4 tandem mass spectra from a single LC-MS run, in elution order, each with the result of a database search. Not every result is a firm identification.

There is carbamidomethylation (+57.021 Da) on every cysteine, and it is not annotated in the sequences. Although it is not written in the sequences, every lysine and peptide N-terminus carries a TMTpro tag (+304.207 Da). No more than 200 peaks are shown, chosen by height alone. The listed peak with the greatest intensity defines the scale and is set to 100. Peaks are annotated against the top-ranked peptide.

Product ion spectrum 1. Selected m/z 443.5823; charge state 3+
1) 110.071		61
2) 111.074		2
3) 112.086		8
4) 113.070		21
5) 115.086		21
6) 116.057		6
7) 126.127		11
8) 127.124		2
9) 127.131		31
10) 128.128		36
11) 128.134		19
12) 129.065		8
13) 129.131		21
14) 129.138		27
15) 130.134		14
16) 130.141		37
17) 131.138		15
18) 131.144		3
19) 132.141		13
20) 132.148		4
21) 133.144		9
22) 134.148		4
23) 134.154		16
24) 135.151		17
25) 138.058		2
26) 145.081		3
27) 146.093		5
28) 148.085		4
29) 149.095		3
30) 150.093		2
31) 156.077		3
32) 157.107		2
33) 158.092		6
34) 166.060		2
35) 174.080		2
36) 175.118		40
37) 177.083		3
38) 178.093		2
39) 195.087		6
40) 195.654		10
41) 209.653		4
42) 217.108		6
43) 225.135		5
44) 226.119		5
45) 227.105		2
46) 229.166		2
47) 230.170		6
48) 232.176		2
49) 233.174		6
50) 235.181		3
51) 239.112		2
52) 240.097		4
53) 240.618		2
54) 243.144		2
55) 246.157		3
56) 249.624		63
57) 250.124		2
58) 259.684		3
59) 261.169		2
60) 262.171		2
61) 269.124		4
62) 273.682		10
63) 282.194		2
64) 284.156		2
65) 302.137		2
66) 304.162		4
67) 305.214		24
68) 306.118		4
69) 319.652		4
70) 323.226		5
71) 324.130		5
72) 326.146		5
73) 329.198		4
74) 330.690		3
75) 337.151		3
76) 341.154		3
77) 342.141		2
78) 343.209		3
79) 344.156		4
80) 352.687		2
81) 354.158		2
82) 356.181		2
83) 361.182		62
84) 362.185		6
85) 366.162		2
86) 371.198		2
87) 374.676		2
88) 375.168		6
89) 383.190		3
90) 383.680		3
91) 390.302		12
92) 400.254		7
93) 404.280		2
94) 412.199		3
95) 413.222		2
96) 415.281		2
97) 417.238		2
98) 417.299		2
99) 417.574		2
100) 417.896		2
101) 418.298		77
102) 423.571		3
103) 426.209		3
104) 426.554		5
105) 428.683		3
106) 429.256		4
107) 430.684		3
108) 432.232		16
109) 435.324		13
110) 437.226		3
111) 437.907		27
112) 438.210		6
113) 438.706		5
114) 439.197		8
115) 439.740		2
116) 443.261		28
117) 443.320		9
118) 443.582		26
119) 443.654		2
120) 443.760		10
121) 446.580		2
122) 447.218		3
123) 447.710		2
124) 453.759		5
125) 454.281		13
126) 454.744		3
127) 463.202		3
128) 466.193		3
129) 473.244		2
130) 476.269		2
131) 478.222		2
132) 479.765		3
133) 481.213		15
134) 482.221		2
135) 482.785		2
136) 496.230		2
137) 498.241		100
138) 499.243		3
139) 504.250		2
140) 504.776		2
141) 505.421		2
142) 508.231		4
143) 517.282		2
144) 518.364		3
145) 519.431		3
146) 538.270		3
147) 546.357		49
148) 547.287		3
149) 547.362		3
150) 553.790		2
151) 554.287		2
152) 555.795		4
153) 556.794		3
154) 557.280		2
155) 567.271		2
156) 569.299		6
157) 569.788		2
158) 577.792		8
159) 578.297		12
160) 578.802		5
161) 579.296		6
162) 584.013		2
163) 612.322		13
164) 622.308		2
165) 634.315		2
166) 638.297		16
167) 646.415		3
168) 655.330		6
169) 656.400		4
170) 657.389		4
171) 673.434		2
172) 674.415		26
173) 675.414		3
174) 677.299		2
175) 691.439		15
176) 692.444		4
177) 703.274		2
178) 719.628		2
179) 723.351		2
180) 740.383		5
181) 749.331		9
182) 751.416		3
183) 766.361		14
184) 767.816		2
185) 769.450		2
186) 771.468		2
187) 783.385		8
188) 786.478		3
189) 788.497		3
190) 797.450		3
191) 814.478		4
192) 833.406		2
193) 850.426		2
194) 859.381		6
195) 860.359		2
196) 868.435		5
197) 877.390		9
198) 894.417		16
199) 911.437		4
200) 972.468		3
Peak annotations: 175.118 is y1+, 304.162 is y2+, 361.182 is y3+, 498.241 is y4+, 249.624 is y4++, 655.330 is y5+, 783.385 is y6+, 911.437 is y7+, 418.298 is b1+, 546.357 is b2+, 674.415 is b3+, 157.107 is y1-H2O+, 158.092 is y1-NH3+, 344.156 is y3-NH3+, 481.213 is y4-NH3+, 240.618 is y4-H2O++, 638.297 is y5-NH3+, 319.652 is y5-NH3++, 766.361 is y6-NH3+, 383.190 is y6-H2O++, 383.680 is y6-NH3++, 894.417 is y7-NH3+, 447.218 is y7-H2O++, 447.710 is y7-NH3++, 656.400 is b3-H2O+, 657.389 is b3-NH3+, 814.478 is b4-NH3+, 476.269 is b5-NH3++, 504.776 is b6-NH3++, 569.299 is b7-NH3++, 390.302 is a1+, 518.364 is a2+, 646.415 is a3+, 437.907 is prec-NH3+++, 443.582 is prec+++, 195.087 is internal-HG, 306.118 is internal-HGE-H2O, 324.130 is internal-HGE, 110.071 is imm H, 112.086 is imm R-NH3, 305.214 is intact tag, 126.127 is reporter ion, 127.124 is reporter ion, 127.131 is reporter ion, 128.128 is reporter ion, 128.134 is reporter ion, 129.131 is reporter ion, 129.138 is reporter ion, 130.134 is reporter ion, 130.141 is reporter ion, 131.138 is reporter ion, 131.144 is reporter ion, 132.141 is reporter ion, 132.148 is reporter ion, 133.144 is reporter ion, 134.148 is reporter ion, 134.154 is reporter ion, 135.151 is reporter ion, 111.074 is imm H 13C, 250.124 is y4++ 13C, 362.185 is y3+ 13C, 499.243 is y4+ 13C, 547.362 is b2+ 13C, 675.414 is b3+ 13C
Peptide matches:
1) LQQR[+0.9840]HGER	90%
Explained intensity: 64% | From protein: Plectin (PLEC, Q15149) | Protein positions: 1300-1307

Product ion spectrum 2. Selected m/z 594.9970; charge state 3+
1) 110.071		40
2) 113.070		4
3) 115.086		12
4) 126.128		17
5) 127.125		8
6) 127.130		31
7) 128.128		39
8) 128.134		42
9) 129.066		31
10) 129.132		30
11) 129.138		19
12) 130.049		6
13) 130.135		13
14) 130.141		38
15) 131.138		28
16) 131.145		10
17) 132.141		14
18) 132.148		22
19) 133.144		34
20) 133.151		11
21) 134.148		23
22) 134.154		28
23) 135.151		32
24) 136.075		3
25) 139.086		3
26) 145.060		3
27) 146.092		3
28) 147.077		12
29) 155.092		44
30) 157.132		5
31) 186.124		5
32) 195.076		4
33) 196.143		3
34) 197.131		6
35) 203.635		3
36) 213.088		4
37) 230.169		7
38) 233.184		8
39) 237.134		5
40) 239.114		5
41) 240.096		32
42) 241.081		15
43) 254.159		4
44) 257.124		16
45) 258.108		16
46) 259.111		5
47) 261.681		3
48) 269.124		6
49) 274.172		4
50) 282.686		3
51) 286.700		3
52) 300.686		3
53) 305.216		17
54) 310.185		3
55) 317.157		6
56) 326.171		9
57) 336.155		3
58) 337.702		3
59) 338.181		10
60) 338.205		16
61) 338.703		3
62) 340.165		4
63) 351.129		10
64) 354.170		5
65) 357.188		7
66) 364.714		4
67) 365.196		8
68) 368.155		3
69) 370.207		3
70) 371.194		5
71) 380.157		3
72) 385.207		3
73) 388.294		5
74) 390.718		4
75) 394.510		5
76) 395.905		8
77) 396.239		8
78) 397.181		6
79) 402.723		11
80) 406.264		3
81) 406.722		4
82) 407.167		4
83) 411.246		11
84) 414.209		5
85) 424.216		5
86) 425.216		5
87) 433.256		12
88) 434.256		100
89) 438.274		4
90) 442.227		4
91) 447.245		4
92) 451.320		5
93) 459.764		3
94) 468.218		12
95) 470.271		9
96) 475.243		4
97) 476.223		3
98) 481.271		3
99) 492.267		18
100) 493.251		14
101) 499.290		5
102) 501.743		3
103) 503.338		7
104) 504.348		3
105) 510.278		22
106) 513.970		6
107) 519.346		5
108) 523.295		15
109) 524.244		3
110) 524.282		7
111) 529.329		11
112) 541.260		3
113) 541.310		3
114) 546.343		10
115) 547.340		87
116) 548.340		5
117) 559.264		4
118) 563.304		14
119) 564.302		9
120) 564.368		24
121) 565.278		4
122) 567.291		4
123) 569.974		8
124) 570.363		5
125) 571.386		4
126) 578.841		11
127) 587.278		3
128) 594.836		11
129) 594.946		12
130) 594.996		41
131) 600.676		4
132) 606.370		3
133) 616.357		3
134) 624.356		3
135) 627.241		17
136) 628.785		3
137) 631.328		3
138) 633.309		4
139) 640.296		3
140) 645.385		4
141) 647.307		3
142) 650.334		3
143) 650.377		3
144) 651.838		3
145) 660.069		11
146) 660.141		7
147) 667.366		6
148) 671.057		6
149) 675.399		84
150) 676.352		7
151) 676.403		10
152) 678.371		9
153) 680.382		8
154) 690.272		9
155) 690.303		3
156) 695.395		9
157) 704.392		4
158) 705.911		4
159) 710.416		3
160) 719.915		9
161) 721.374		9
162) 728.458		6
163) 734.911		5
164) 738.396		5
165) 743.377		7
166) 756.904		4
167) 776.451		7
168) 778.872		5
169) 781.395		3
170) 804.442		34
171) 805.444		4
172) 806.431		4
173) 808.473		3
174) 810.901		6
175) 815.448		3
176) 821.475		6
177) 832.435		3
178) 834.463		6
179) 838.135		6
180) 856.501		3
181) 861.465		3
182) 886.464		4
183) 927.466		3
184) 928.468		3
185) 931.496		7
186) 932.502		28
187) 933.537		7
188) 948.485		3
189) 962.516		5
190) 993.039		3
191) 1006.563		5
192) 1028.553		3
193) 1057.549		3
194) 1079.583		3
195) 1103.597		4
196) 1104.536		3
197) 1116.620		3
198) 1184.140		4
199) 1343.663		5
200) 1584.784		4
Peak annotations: 667.366 is y5+, 738.396 is y6+, 434.256 is b1+, 547.340 is b2+, 675.399 is b3+, 804.442 is b4+, 932.502 is b5+, 1116.620 is b7+, 237.134 is y2-H2O+, 365.196 is y3-H2O+, 493.251 is y4-H2O+, 650.334 is y5-NH3+, 721.374 is y6-NH3+, 834.463 is y7-NH3+, 962.516 is y8-NH3+, 529.329 is b2-H2O+, 1028.553 is b6-NH3+, 406.264 is a1+, 519.346 is a2+, 776.451 is a4+, 594.996 is prec+++, 371.194 is internal-LQE, 442.227 is internal-EQLA, 110.071 is imm H, 305.216 is intact tag, 126.128 is reporter ion, 127.125 is reporter ion, 127.130 is reporter ion, 128.128 is reporter ion, 128.134 is reporter ion, 129.132 is reporter ion, 129.138 is reporter ion, 130.135 is reporter ion, 130.141 is reporter ion, 131.138 is reporter ion, 131.145 is reporter ion, 132.141 is reporter ion, 132.148 is reporter ion, 133.144 is reporter ion, 133.151 is reporter ion, 134.148 is reporter ion, 134.154 is reporter ion, 135.151 is reporter ion, 548.340 is b2+ 13C, 676.403 is b3+ 13C, 805.444 is b4+ 13C
Peptide matches:
1) ELQEQLARQQVH	99%
Explained intensity: 50% | From protein: Glial fibrillary acidic protein (GFAP, P14136) | Protein positions: 210-221

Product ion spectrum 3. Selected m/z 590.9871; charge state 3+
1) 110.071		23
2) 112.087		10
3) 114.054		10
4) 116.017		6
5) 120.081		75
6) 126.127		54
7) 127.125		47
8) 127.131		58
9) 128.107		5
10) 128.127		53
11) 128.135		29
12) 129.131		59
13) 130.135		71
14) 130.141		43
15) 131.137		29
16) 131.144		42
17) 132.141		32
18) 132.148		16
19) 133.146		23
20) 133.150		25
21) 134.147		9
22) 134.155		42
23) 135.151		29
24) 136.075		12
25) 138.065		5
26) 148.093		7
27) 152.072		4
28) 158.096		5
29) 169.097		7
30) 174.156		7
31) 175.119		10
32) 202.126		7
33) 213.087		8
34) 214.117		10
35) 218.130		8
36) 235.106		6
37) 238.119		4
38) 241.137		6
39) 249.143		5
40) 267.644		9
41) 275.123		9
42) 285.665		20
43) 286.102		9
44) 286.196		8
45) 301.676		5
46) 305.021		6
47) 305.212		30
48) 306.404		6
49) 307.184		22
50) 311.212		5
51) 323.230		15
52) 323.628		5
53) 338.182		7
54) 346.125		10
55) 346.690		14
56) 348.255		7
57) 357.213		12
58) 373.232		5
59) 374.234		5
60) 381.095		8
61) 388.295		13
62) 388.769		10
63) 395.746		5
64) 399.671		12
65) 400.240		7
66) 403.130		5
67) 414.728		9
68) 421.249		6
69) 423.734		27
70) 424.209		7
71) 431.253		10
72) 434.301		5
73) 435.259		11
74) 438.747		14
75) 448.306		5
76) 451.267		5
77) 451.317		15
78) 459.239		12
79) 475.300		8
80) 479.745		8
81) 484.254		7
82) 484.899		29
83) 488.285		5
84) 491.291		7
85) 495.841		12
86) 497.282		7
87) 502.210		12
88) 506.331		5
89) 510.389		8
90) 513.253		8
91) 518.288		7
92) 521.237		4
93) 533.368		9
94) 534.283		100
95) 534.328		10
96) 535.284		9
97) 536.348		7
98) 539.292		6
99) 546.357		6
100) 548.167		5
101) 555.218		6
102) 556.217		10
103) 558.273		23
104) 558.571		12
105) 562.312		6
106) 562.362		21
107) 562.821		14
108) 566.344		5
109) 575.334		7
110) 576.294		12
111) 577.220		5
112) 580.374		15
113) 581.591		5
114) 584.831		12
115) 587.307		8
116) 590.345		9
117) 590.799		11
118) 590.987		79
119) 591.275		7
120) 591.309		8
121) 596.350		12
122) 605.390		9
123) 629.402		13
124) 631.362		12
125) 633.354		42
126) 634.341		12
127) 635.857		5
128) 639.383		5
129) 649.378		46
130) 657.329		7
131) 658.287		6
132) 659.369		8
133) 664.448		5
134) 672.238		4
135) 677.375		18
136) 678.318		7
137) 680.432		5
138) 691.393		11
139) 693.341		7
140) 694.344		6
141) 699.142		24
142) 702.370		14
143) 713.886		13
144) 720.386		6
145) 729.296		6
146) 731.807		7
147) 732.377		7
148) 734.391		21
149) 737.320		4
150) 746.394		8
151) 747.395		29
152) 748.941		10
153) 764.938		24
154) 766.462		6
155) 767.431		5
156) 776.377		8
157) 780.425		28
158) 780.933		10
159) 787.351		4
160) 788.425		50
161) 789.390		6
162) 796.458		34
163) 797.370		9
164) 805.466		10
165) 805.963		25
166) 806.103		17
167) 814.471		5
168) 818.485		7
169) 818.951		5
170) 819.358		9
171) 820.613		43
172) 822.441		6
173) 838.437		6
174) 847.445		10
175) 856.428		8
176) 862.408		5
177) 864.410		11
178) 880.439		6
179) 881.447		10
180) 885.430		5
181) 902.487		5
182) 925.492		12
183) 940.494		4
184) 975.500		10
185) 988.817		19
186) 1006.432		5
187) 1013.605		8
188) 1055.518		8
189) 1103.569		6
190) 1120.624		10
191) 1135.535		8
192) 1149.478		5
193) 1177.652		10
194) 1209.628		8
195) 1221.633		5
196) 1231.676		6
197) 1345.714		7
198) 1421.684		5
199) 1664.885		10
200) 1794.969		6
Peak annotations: 451.317 is y1+, 562.362 is y2+, 649.378 is y3+, 796.458 is y4+, 925.492 is y5+, 534.283 is b2+, 633.354 is b3+, 747.395 is b4+, 975.500 is b6+, 1209.628 is b8+, 434.301 is y1-NH3+, 631.362 is y3-H2O+, 590.987 is prec+++, 120.081 is imm F, 305.212 is intact tag, 126.127 is reporter ion, 127.125 is reporter ion, 127.131 is reporter ion, 128.127 is reporter ion, 128.135 is reporter ion, 129.131 is reporter ion, 130.135 is reporter ion, 130.141 is reporter ion, 131.137 is reporter ion, 131.144 is reporter ion, 132.141 is reporter ion, 132.148 is reporter ion, 133.146 is reporter ion, 133.150 is reporter ion, 134.147 is reporter ion, 134.155 is reporter ion, 135.151 is reporter ion, 535.284 is b2+ 13C
Peptide matches:
1) NDVNVEFSE[-18.0106]K	60%
2) NDVNVEFS[-18.0106]EK	25%
The peaks do not settle the modification site.
From protein: Protein SGT1 homolog (SUGT1, Q9Y2Z0) | Protein positions: 195-204

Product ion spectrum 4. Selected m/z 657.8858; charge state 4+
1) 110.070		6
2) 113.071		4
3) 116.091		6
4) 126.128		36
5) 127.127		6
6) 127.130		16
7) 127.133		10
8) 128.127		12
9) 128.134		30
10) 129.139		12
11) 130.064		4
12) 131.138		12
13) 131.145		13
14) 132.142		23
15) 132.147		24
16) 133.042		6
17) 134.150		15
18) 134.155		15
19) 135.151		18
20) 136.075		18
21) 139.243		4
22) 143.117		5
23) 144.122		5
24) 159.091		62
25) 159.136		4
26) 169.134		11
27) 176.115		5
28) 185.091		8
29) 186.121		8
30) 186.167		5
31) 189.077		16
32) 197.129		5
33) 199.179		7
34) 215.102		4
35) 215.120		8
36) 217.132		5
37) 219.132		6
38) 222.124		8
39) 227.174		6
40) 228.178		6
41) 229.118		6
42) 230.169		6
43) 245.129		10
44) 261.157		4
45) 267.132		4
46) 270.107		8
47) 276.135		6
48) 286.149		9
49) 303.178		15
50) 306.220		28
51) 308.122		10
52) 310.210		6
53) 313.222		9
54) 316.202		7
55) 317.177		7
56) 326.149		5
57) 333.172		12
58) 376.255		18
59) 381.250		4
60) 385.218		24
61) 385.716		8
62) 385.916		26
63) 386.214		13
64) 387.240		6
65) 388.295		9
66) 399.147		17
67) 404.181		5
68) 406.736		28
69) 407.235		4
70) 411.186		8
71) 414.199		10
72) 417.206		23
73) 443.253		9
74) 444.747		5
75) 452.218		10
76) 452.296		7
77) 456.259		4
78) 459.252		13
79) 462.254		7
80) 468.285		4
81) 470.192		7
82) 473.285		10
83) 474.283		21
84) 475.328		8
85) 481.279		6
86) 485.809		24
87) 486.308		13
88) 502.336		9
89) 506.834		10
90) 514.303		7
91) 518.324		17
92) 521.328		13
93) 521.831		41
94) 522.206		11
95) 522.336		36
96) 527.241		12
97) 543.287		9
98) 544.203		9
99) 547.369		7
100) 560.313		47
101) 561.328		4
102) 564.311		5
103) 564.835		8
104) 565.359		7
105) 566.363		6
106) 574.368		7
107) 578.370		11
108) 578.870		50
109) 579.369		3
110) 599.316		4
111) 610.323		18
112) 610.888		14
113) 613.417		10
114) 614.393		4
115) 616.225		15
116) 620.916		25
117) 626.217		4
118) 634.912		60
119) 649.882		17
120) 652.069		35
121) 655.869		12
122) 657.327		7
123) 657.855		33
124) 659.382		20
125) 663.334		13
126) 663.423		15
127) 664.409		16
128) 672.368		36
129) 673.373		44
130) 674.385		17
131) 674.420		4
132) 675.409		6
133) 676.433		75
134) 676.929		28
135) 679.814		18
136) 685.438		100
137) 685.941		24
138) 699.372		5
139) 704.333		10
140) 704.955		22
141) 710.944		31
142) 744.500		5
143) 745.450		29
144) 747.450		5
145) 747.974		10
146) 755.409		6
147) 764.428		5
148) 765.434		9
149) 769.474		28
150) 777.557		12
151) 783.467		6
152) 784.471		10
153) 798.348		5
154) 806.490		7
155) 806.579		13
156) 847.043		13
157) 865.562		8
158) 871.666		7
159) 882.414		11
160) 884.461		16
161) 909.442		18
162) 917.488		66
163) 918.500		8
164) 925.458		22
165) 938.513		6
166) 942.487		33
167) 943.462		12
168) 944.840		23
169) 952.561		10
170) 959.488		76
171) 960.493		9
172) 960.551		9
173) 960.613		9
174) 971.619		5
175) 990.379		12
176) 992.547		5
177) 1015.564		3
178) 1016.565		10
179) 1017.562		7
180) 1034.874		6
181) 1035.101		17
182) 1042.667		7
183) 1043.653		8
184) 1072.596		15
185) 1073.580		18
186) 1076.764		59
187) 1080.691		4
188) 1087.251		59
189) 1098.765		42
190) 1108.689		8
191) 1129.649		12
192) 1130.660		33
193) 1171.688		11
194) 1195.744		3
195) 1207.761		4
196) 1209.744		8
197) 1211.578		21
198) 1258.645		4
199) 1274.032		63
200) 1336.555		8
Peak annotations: 303.178 is y2+, 473.285 is y4+, 560.313 is y5+, 959.488 is y9+, 1258.645 is y11+, 971.619 is b3+, 1042.667 is b4+, 521.831 is b4++, 578.370 is b5++, 634.912 is b6++, 685.438 is b7++, 286.149 is y2-NH3+, 456.259 is y4-NH3+, 543.287 is y5-NH3+, 755.409 is y7-H2O+, 884.461 is y8-H2O+, 676.433 is b7-H2O++, 769.474 is b8-H2O++, 414.199 is internal-IGEN, 514.303 is internal-LITW, 159.091 is imm W, 126.128 is reporter ion, 127.127 is reporter ion, 127.130 is reporter ion, 127.133 is reporter ion, 128.127 is reporter ion, 128.134 is reporter ion, 129.139 is reporter ion, 131.138 is reporter ion, 131.145 is reporter ion, 132.142 is reporter ion, 132.147 is reporter ion, 134.150 is reporter ion, 134.155 is reporter ion, 135.151 is reporter ion, 522.336 is b4++ 13C, 578.870 is b5++ 13C, 579.369 is b5++ 13C2, 676.929 is b7-H2O++ 13C, 685.941 is b7++ 13C, 960.493 is y9+ 13C
Peptide matches:
1) SKFALITWIGENVSGLQR as its M+1 isotope	99%
Explained intensity: 33% | From protein: Coactosin-like protein (COTL1, Q14019) | Protein positions: 74-91

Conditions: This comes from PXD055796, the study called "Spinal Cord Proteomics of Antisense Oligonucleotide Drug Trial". Origin (species): Homo sapiens. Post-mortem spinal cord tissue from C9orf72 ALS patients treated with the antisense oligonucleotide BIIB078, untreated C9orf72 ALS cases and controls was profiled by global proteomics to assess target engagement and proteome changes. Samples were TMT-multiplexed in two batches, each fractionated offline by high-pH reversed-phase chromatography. Sample conditions: run type: fraction series; material: spinal cord tissue; extract: high-pH reversed-phase peptide fraction; fraction: 58. Enzyme: trypsin. Note that the data were acquired on Orbitrap Astral with HCD fragmentation.